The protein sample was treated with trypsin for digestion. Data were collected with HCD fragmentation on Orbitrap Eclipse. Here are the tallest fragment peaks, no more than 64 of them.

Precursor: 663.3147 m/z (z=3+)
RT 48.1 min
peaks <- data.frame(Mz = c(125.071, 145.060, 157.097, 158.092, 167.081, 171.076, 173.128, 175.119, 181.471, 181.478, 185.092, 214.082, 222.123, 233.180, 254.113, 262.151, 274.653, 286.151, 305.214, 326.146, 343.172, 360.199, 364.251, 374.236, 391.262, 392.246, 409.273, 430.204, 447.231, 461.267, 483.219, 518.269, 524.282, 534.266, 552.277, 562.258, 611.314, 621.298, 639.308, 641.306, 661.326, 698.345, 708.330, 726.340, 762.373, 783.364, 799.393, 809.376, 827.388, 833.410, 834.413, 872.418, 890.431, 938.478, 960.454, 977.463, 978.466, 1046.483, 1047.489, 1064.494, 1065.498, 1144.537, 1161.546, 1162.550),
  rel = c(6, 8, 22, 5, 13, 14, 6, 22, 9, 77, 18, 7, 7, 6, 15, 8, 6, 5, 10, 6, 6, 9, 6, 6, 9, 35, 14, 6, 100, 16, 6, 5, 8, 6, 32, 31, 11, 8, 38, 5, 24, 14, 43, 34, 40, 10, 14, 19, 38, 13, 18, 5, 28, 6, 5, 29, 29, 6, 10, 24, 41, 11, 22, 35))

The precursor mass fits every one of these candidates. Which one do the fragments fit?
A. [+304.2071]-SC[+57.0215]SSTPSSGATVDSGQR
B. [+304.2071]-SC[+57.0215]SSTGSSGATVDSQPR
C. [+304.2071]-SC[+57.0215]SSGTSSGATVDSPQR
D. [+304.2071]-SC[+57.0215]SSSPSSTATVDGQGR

A fits best. b and y ion matches: 16 for A, 7 for B, 6 for C and 6 for D.

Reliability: confident, 99%
Identified fragments:
mz,ion
447.231,y4
708.330,b4-H2O
762.373,y7
827.388,b5
639.308,b3
392.246,b1
726.340,b4
552.277,b2
562.258,y5
978.466,y10 isotope
977.463,y10
890.431,y9
1064.494,y11
661.326,y6
157.097,int(PS-CO)
175.119,y1
1161.546,y12
809.376,b5-H2O
185.092,int(PS)
799.393,a5
698.345,a4
833.410,y8
167.081,int(PS-H2O)
611.314,a3
305.214,cleaved tag
360.199,y3
621.298,b3-H2O
145.060,int(SG)
524.282,a2
364.251,a1
343.172,y3-NH3
1046.483,y11-H2O
430.204,y4-NH3
534.266,b2-H2O
158.092,y1-NH3
286.151,y2-NH3
872.418,y9-H2O